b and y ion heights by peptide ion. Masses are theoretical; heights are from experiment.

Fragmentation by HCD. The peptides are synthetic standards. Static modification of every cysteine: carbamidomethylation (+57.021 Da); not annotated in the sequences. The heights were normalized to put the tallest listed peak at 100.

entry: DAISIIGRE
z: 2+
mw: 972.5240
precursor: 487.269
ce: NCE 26
productMz: [148.060,187.071,294.179,300.155,304.162,361.183,387.187,394.237,474.267,500.271,587.351,674.383,787.467,826.478]
relInt: [1,17,2,18,1,23,9,9,40,2,24,100,10,1]
label: ["y1","b2","y5^2","b3","y2","y3","b4","y7^2","y4","b5","y5","y6","y7","b8"]

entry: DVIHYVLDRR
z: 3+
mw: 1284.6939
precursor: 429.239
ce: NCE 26
productMz: [166.114,175.119,215.103,328.187,329.703,331.220,411.235,465.246,479.764,536.307,628.309,955.488]
relInt: [8,3,14,1,1,8,20,2,72,100,4,1]
label: ["y2^2","y1","b2","b3","y5^2","y2","y6^2","b4","y7^2","y8^2","b5","b8"]

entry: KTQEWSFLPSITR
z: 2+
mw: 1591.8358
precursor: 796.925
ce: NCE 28
productMz: [175.119,230.150,276.167,358.208,389.251,476.283,487.251,573.336,673.330,682.354,686.420,732.878,760.362,833.488,907.431,920.520,1020.515,1106.599,1204.600,1235.642,1363.700,1464.748]
relInt: [13,11,8,8,2,5,20,100,32,5,33,5,12,35,11,77,26,56,1,26,9,4]
label: ["y1","b2","y2","b3","y3","y4","b4","y5","b5","y11^2","y6","y12^2","b6","y7","b7","y8","b8","y9","b10","y10","y11","y12"]

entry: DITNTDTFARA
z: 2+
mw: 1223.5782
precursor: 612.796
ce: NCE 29
productMz: [229.118,246.156,317.193,330.166,464.262,565.309,680.336,781.384,895.427,979.437,996.474]
relInt: [56,15,17,19,13,33,48,58,45,28,100]
label: ["b2","y2","y3","b3","y4","y5","y6","y7","y8","b9","y9"]

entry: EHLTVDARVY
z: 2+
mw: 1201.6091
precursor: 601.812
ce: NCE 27
productMz: [182.081,267.109,380.193,481.241,508.288,511.275,537.291,580.309,623.315,695.336,722.383,823.431,936.515]
relInt: [45,75,61,11,39,13,34,12,35,14,30,87,100]
label: ["y1","b2","b3","b4","y4","b9^2","y9^2","b5","y5","b6","y6","y7","y8"]

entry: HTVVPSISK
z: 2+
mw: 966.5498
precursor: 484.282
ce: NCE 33
productMz: [147.113,234.145,239.114,267.655,311.171,338.182,347.229,434.261,437.251,531.314,621.336,630.382,729.451,734.420,821.452,830.498]
relInt: [32,65,46,2,2,18,8,7,50,100,20,19,22,6,3,24]
label: ["y1","y2","b2","b5^2","b6^2","b3","y3","y4","b4","y5","b6","y6","y7","b7","b8","y8"]

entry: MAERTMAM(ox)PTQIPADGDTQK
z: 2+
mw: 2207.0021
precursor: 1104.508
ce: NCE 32
productMz: [147.113,275.171,376.219,488.229,548.267,663.294,734.332,831.384,938.389,938.948,944.468,1072.527,1173.575,1264.548,1270.627,1377.632,1660.749,1832.798]
relInt: [3,4,23,4,40,16,4,100,28,3,11,96,4,12,22,46,10,4]
label: ["y1","y2","y3","b4","y5","y6","y7","y8","b8","y17^2","y9","y10","y11","b11","y12","b12","b15","b17"]

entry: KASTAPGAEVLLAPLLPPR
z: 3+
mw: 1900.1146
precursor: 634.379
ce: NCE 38
productMz: [175.119,272.172,342.687,346.726,369.224,407.209,456.743,459.256,482.309,513.285,595.393,613.330,684.367,692.445,763.482,813.410,876.567,912.479,989.651,1025.563,1138.647,1209.684]
relInt: [8,2,3,11,39,6,5,9,22,2,12,4,8,100,29,44,21,40,5,19,1,1]
label: ["y1","y2","b8^2","y6^2","y3","b9^2","b10^2","b5","y4","b11^2","y5","b7","b8","y6","y7","b9","y8","b10","y9","b11","b12","b13"]

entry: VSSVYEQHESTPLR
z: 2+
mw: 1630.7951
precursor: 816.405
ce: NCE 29
productMz: [175.119,187.108,274.140,288.203,373.208,385.256,420.222,484.251,486.303,536.271,548.773,573.336,630.304,665.314,679.839,702.378,723.355,766.871,793.373,839.437,930.432,967.496,1059.474,1096.538,1146.506,1247.554,1259.601,1358.670,1445.702,1457.691,1532.734]
relInt: [27,16,24,2,16,58,8,8,20,9,16,52,96,7,39,64,88,87,8,100,17,77,21,83,10,10,99,10,10,5,4]
label: ["y1","b2","b3","y2","b4","y3","y7^2","y8^2","y4","b5","y9^2","y5","y10^2","b6","y11^2","y6","y12^2","y13^2","b7","y7","b8","y8","b9","y9","b10","b11","y10","y11","y12","b13","y13"]

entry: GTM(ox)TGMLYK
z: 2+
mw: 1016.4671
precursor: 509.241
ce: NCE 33
productMz: [147.113,159.076,306.112,310.176,423.260,430.206,554.301,611.322,712.370,859.405]
relInt: [94,43,14,71,45,7,16,72,100,44]
label: ["y1","b2","b3","y2","y3","y7^2","y4","y5","y6","y7"]

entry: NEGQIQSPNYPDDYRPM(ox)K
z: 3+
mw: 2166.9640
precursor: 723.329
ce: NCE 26
productMz: [147.113,244.093,301.114,355.686,391.201,413.200,429.173,470.713,519.240,542.257,547.302,600.771,657.793,670.315,706.319,710.365,749.835,757.348,813.865,825.392,870.406,934.436,940.419,962.947,968.443,1027.468,1037.472,1131.506,1200.535,1314.578,1411.631,1498.663,1626.722]
relInt: [2,74,20,6,9,4,46,1,44,23,5,12,4,9,82,22,88,7,64,10,77,15,8,100,13,3,85,4,7,2,17,10,1]
label: ["y1","b2","b3","y5^2","y3","y6^2","b4","y7^2","y8^2","b5","y4","y9^2","y10^2","b6","y11^2","y5","y12^2","b7","y13^2","y6","y14^2","y15^2","y7","y16^2","b9","y17^2","y8","b10","y9","y10","y11","y12","y13"]

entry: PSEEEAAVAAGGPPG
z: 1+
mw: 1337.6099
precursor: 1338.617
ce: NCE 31
productMz: [173.092,185.092,270.145,314.135,327.166,443.177,526.262,572.220,643.257,714.294,813.362,884.400,955.437,1012.458,1069.480]
relInt: [10,4,66,15,5,48,8,45,52,100,41,40,10,8,15]
label: ["y2","b2","y3","b3","y4","b4","y7","b5","b6","b7","b8","b9","b10","b11","b12"]

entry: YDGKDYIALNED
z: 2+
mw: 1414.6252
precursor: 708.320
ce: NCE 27
productMz: [134.045,263.087,279.098,336.119,377.130,463.716,464.214,490.214,520.258,561.251,569.275,577.280,579.241,641.801,674.336,742.304,855.388,926.425,1039.510,1137.542,1153.552,1252.569]
relInt: [9,33,27,3,58,12,15,16,14,26,3,24,17,31,6,27,83,100,75,16,25,6]
label: ["y1","y2","b2","b3","y3","b8^2","b4","y4","b9^2","y5","y10^2","b10^2","b5","b11^2","y6","b6","b7","b8","b9","y10","b10","y11"]

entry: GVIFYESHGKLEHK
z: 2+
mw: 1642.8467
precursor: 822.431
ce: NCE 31
productMz: [147.113,157.097,270.181,284.172,413.214,417.250,526.298,580.313,614.309,654.393,680.848,687.844,711.415,744.386,749.378,848.474,933.446,935.506,990.468,1064.548,1118.563,1227.612,1231.647,1360.690,1374.680,1487.764,1497.749]
relInt: [14,21,100,54,14,19,19,9,27,8,8,47,42,50,26,28,7,47,10,48,15,69,10,29,44,8,8]
label: ["y1","b2","b3","y2","y3","b4","y4","b5","y10^2","y5","b12^2","y11^2","y6","y12^2","b13^2","y7","b8","y8","b9","y9","b10","y10","b11","b12","y11","y12","b13"]